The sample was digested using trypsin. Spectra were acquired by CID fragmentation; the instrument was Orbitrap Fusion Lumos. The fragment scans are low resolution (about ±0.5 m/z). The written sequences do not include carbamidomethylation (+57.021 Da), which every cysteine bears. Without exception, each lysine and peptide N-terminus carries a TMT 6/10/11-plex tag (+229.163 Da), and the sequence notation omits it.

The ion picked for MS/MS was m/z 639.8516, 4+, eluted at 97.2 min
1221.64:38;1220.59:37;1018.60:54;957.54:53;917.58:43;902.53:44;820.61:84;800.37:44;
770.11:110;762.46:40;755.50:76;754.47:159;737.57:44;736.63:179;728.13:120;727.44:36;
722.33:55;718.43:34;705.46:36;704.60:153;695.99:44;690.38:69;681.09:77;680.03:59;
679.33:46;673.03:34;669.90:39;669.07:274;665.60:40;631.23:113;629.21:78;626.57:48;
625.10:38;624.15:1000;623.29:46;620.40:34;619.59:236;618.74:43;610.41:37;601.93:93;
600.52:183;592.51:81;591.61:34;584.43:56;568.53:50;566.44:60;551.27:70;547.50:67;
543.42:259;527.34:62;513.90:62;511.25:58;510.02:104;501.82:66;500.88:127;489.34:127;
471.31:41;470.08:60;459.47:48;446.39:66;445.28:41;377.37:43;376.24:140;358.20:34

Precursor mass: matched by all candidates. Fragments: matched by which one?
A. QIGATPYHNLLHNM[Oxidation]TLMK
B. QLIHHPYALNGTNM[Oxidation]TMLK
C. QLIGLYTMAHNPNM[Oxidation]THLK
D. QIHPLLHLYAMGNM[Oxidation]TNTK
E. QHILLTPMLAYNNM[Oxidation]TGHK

C - QLIGLYTMAHNPNM[Oxidation]THLK. b and y ions with a match: 8 for A, 10 for B, 26 for C, 8 for D and 5 for E.

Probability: 99%
Assignments: y1 = 376.24; y1 M+1 = 377.37; y2 = 489.34; b7^2+ = 510.02; y7^2+ = 543.42; b3 = 584.43; y8^2+ = 600.52; b9-18^2+ or y13^3+ = 601.93; b4-17 = 624.15; b4-17 M+1 = 625.10; y9^2+ = 669.07; b10^2+ = 679.33; y10^2+ = 704.60; b11^2+ = 736.63; b5 = 754.47; b5 M+1 = 755.50; y11^2+ = 770.11; y12^2+ = 820.61; b6 = 917.58; b7 = 1018.60; b9 = 1220.59